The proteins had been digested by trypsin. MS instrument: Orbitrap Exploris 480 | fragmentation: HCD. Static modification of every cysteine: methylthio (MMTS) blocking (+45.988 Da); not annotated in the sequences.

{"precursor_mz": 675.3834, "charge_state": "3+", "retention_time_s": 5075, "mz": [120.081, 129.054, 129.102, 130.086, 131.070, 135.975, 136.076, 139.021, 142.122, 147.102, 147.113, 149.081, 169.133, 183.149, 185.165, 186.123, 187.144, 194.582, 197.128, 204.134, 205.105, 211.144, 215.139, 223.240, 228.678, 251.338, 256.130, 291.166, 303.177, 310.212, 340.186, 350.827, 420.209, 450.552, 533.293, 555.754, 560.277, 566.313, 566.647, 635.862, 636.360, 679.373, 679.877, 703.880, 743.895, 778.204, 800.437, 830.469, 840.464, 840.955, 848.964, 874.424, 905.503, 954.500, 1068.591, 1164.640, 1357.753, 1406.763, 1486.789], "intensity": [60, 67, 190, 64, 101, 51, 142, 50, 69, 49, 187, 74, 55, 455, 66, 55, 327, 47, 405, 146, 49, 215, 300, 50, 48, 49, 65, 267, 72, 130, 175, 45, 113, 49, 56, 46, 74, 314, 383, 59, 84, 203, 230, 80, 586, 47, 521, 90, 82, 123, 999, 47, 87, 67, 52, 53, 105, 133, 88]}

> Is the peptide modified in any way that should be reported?
None to report.

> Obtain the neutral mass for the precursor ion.
2023.128 Da, obtained as 3 × (m/z − 1.00728).

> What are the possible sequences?
LTLPLESGQVRPTVLESGK
Reliability: 99%
Also possible: none

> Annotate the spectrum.
m/z 848.964: y16++
m/z 743.895: y14++
m/z 800.437: y15++
m/z 183.149: internal-LP-CO
m/z 197.128: b2-H2O
m/z 566.647: y16+++ isotope
m/z 187.144: a2
m/z 566.313: y16+++
m/z 215.139: b2
m/z 291.166: y3
m/z 679.877: y13++ isotope
m/z 211.144: internal-LP
m/z 679.373: y13++
m/z 129.102: y1-H2O
m/z 147.113: y1
m/z 340.186: internal-PLE
m/z 204.134: y2
m/z 310.212: b3-H2O
m/z 420.209: y4
m/z 1357.753: y13
m/z 830.469: y8
m/z 1486.789: y14
m/z 905.503: y17++
m/z 636.360: y12++ isotope
m/z 130.086: y1-NH3
m/z 635.862: y12++
m/z 533.293: y5
m/z 186.123: y2-H2O